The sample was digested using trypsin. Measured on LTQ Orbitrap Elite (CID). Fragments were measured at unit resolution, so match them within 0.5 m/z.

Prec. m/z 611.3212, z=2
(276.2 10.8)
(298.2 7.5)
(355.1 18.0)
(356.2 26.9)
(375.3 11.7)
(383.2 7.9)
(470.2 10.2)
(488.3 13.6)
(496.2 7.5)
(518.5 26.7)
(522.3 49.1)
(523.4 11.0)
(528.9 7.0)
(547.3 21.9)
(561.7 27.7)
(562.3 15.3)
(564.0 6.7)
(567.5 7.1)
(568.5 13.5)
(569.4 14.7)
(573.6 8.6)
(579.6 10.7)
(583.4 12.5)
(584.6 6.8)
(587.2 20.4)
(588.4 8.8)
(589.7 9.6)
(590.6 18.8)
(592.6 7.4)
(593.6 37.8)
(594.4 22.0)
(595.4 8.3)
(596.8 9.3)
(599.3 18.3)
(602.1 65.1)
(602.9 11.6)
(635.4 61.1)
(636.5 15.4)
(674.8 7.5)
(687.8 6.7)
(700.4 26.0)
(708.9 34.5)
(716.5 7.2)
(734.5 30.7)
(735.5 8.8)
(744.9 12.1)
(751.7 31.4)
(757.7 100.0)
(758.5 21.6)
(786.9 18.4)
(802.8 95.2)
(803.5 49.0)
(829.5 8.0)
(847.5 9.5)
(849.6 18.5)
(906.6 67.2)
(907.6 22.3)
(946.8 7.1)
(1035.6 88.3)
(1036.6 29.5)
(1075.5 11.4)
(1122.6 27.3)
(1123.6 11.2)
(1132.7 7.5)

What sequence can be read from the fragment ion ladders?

The neutral mass calculated from the precursor m/z 611.3212 and charge 2+ is 1220.628 Da.

y series, read from the C-terminus, beginning at water plus a proton (19.018):
y2 276.2: +257.2 = maybe A + W, or E + K/Q, or R + T; order not shown
y3 375.3: +99.1 = V
y4 522.3: +147.0 = F
y5 635.4: +113.1 = L/I
y6 734.5: +99.1 = V
y7 849.6: +115.1 = D
y8 906.6: +57.0 = G
y9 1035.6: +129.0 = E
y10 1122.6: +87.0 = S
Delta (MH+ - last y): 99.0 = V

b ladder as read from the N-terminus, with a proton (1.007) as the base:
b ion 488.3: +487.3 = unidentified residues
b ion 700.4: +212.1 = maybe D + P, or L/I + V; order not shown
b ion 847.5: +147.1 = F
b ion 1075.5: +228.0 = maybe D + L/I, or E + V, or M + P, or N + N; order not shown
Gap between the last b ion and the whole peptide (MH+, less water): 128.1 = K/Q

Between the cleavages of b 1075.5 and y 276.2, by the precursor mass: 129.1 = E

Spectrum assigned to VSEGDVLFVEK (calc. 1220.629 Da). These steps cannot tell L from I or K from Q.

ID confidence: 99%
Ions assigned:
y9	1035.6
y8	906.6
parent-H2O^2	602.1
y5	635.4
y4	522.3
y6	734.5
y9+i	1036.6
y10	1122.6
y9^2	518.5
b7	700.4
y8+i	907.6
y7	849.6
y5+i	636.5
b6-H2O	569.4
b5	488.3
y3	375.3
b10	1075.5
y10+i	1123.6
y4+i	523.4
y2	276.2
b5-H2O	470.2
b8	847.5
y6+i	735.5
b8-H2O	829.5
b3-H2O	298.2
y6-H2O	716.5